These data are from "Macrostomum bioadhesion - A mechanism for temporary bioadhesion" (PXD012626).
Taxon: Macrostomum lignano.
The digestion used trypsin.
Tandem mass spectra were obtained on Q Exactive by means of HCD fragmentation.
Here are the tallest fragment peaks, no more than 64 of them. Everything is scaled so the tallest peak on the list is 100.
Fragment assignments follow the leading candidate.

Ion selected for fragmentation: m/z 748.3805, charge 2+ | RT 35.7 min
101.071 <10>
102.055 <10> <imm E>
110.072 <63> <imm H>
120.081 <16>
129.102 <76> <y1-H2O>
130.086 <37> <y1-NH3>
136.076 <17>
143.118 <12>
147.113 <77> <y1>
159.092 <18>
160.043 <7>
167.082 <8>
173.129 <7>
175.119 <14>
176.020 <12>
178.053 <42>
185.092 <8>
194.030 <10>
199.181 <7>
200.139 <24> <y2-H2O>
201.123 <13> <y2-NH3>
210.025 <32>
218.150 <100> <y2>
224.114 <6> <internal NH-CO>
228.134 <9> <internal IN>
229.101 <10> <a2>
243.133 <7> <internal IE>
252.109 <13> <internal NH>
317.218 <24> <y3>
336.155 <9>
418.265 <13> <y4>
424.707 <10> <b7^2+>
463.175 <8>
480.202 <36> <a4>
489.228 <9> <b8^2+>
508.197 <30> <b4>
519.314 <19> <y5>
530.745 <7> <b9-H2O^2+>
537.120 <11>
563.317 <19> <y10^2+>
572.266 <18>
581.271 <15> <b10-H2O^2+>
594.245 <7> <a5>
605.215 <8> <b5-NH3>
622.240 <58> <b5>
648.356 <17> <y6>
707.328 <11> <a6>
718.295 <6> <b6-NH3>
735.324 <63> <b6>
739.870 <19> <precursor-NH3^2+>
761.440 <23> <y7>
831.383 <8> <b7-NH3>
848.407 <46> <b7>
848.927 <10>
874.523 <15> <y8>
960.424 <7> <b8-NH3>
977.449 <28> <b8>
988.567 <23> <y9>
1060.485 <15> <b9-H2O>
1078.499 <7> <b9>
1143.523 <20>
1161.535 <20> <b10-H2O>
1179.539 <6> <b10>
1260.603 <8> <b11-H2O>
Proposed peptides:
#1 C(pyrocam)INHNIIETTVAK (confidence 70%)
#2 none of these (confidence 30%)
Neutral mass: 1494.746 Da